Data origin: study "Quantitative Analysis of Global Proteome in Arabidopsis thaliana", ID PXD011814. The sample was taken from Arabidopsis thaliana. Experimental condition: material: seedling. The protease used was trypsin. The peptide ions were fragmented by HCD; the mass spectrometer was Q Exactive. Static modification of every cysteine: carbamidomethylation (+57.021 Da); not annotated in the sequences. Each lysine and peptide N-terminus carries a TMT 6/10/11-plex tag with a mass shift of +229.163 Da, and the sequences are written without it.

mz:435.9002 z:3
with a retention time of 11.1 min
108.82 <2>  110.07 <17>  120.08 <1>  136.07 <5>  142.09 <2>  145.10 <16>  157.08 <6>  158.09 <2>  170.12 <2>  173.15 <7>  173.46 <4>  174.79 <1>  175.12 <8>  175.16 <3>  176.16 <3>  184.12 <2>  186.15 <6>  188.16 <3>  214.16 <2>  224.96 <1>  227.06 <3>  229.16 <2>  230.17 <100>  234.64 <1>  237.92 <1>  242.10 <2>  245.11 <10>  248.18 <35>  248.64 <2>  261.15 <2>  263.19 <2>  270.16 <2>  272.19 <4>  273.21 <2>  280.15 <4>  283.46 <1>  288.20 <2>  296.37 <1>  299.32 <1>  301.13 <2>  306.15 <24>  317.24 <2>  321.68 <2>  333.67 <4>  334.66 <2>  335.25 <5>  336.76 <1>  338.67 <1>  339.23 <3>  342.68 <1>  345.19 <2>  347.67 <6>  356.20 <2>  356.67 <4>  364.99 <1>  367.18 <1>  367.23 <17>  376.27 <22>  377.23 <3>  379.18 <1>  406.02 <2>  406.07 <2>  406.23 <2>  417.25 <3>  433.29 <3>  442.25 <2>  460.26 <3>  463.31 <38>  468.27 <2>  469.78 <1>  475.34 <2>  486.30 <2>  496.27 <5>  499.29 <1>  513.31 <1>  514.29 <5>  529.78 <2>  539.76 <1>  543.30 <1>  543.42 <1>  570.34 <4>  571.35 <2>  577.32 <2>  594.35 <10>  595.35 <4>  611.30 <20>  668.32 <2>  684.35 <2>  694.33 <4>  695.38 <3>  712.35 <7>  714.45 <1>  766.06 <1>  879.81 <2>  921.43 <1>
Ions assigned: 376.27 -> y1, 463.31 -> y2, 594.35 -> y3, 367.23 -> b1, 184.12 -> b1^2+, 496.27 -> b2, 248.64 -> b2^2+, 611.30 -> b3, 306.15 -> b3^2+, 712.35 -> b4, 356.67 -> b4^2+, 577.32 -> y3-NH3, 694.33 -> b4-H2O, 347.67 -> b4-H2O^2+, 339.23 -> a1, 684.35 -> a4, 110.07 -> imm H, 230.17 -> whole tag
First choice: HEDTMSK 98%
Calculated monoisotopic mass: 1304.6800 Da; Explained intensity: 55%; Bonds covered: 6 of 6; Precursor neutral mass: 1304.679 Da